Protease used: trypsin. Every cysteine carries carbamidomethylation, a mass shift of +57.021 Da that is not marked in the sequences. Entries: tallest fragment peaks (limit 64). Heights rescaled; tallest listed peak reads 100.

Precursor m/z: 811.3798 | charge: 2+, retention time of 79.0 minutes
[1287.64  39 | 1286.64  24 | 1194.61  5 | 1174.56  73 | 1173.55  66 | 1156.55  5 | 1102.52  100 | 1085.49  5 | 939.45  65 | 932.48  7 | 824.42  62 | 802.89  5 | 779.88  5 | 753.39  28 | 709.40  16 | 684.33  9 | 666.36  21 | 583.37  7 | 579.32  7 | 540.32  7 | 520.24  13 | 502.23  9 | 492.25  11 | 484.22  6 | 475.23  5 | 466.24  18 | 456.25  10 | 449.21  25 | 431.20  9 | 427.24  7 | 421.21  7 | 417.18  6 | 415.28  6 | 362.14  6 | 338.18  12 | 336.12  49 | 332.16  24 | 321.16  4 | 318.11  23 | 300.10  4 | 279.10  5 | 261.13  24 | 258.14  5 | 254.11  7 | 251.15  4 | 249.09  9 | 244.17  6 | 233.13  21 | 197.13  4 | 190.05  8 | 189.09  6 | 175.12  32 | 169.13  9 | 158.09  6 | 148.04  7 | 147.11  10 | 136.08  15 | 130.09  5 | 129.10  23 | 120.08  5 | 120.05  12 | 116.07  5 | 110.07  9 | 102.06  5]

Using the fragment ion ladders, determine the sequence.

Precursor m/z 811.3798, charge 2+, neutral mass 1620.745 Da.

With water plus a proton (19.018) as the starting point, the y ladder from the C-terminus reads:
y1 175.12: +156.10 = R
y2 338.18: +163.06 = Y
y3 466.24: +128.06 = Q
y4 579.32: +113.08 = L/I
y5 666.36: +87.04 = S
y6 753.39: +87.03 = S
y7 824.42: +71.03 = A
y8 939.45: +115.03 = D
y9 1102.52: +163.07 = Y
y10 1173.55: +71.03 = A
y11 1286.64: +113.09 = L/I
Step from the last y ion to MH+: 335.11 = an unassigned stretch

b series, N-terminal residue first, counted from a proton (1.007):
b2 189.09: +188.08 = a gap that fits S + T (order open)
b3 336.12: +147.03 = M(+15.99)
b4 449.21: +113.09 = L/I
b5 520.24: +71.03 = A

The steps fix <188.08>M(+15.99)LAYDASSLQYR, where a mass stands for residues that they leave open. L is written for L/I.

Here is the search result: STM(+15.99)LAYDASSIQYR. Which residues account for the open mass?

Gap 188.08 -> ST (188.080)
Total: 1620.745 Da calculated, 1620.745 Da from the precursor.

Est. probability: 0.99
Assignments:
- 136.08: Imm-Y
- 158.09: y1-NH3
- 175.12: y1
- 189.09: b2
- 233.13: int(M(+15.99)L-CO)
- 249.09: int(TM(+15.99))
- 261.13: int(M(+15.99)L)
- 279.10: int(YD)
- 318.11: b3-H2O
- 321.16: y2-NH3
- 332.16: int(M(+15.99)LA)
- 336.12: b3
- 338.18: y2
- 421.21: a4
- 431.20: b4-H2O
- 449.21: b4
- 466.24: y3
- 492.25: a5
- 502.23: b5-H2O
- 520.24: b5
- 579.32: y4
- 666.36: y5
- 753.39: y6
- 824.42: y7
- 939.45: y8
- 1085.49: y9-NH3
- 1102.52: y9
- 1173.55: y10
- 1174.56: y10 M+1
- 1286.64: y11